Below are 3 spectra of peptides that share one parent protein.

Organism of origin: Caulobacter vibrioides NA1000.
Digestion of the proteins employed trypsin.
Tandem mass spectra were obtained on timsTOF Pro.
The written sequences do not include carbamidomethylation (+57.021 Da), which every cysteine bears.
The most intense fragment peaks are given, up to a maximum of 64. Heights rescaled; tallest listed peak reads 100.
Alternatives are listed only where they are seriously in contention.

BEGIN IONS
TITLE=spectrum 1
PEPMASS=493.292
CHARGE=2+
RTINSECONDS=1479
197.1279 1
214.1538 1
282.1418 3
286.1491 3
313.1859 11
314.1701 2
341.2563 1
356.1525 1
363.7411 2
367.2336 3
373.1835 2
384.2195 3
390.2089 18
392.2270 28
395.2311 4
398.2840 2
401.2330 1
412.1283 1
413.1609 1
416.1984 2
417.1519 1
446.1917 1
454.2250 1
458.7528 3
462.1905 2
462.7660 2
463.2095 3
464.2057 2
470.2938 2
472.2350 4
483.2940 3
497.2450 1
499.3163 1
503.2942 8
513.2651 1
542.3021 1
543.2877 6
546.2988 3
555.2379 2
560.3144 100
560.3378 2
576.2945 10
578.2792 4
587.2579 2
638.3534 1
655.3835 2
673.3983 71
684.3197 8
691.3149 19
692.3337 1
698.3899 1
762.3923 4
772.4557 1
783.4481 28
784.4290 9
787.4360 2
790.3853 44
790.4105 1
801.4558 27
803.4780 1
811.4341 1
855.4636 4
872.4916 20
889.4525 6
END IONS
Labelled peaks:
560.3144,y5
673.3983,y6
783.4481,y7-H2O
392.2270,y7-H2O 2+
801.4558,y7
872.4916,y8
390.2089,y3
313.1859,b3
784.4290,y7-NH3
503.2942,y4
543.2877,y5-NH3
855.4636,y8-NH3
483.2940,b5
286.1491,y2-NH3
655.3835,y6-H2O
373.1835,y3-NH3
542.3021,y5-H2O
401.2330,y7 2+
Potential peptides:
  LAQIGLSQR 99%

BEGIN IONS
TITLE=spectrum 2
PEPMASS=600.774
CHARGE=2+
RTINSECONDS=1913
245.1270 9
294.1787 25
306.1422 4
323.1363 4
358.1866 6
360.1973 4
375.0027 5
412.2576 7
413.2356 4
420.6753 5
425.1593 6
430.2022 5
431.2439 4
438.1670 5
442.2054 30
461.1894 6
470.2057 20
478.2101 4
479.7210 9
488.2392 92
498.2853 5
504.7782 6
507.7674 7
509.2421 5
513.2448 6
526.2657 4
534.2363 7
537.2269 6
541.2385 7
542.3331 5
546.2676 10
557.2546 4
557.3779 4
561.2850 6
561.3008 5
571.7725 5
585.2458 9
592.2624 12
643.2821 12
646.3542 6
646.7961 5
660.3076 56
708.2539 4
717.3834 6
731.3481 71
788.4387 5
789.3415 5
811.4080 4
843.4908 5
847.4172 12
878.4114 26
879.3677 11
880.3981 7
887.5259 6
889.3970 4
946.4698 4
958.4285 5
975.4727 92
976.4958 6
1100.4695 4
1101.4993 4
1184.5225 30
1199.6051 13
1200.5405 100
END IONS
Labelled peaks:
1200.5405,precursor
488.2392,y8 2+
975.4727,y8
731.3481,y6
660.3076,y5
878.4114,y7
294.1787,y2
470.2057,b4
592.2624,precursor-NH3 2+
643.2821,y5-NH3
546.2676,y4
479.7210,y8-NH3 2+
245.1270,PF internal
541.2385,b5
513.2448,a5
958.4285,y8-NH3
323.1363,b3
431.2439,y3
Potential peptides:
  [-17.0265]-QNPFANDHFK 99%

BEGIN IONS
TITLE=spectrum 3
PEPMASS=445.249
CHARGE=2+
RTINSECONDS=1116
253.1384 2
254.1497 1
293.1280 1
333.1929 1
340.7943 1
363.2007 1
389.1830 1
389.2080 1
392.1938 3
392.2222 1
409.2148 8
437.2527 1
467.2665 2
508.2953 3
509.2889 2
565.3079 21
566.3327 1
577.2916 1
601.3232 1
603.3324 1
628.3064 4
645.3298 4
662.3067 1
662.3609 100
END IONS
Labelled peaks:
662.3609,y6
565.3079,y5
409.2148,y3
645.3298,y6-NH3
508.2953,y4
392.1938,y3-NH3
254.1497,VPG internal
Potential peptides:
  QVPGVYAR 99%

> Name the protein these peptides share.
TonB-dependent receptor (CCNA_00138, A0A0H3C625).

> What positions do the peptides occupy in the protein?
QVPGVYAR (87-94), QNPFANDHFK (276-285), LAQIGLSQR (721-729).

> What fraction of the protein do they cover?
Coverage by residue: 27 of 730 (4%).